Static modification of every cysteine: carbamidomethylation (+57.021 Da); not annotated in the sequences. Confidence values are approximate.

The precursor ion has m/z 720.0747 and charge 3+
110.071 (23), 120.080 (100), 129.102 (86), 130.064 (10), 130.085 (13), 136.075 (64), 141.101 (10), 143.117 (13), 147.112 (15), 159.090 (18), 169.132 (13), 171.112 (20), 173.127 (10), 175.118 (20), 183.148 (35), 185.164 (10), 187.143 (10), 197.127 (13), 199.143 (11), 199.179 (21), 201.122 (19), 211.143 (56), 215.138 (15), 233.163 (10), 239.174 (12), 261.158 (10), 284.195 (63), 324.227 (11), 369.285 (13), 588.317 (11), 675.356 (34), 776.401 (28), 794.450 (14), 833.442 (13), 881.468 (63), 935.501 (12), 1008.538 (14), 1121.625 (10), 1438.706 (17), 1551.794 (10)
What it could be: {"LGLIPLISDDIVDKLQYSR": 0.99}
Precursor error: -1.0 ppm; Intensity explained: 36%; Cleavages seen: 9 of 18; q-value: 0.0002; Source protein: DNA-directed RNA polymerase II subunit RPB3 (POLR2C, P19387); Protein's organism: Homo sapiens; Neutral mass: 2157.202 Da; Order taken from the database: L1-G2, P5-L6, S8-D10, V12-D13, K14-S18
What each peak is: 136.075 Imm-Y, 881.468 y15++, 284.195 b3+, 776.401 y13++, 175.118 y1+, 171.112 b2+, 1438.706 y12+, 1008.538 y8+, 794.450 y6+, 143.117 a2+, 324.227 LIP internal, 1551.794 y13+, 1121.625 y9+

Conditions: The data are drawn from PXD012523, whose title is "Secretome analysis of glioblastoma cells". Origin (species): Homo sapiens. Experimental condition: strain: LN308 glioblastoma cell line; material: conditioned medium (secretome); medium: serum-free DMEM; extract: ethanol-precipitated proteins, tryptic digest. The peptides result from digestion with trypsin. How were the spectra acquired? On Q Exactive, using HCD.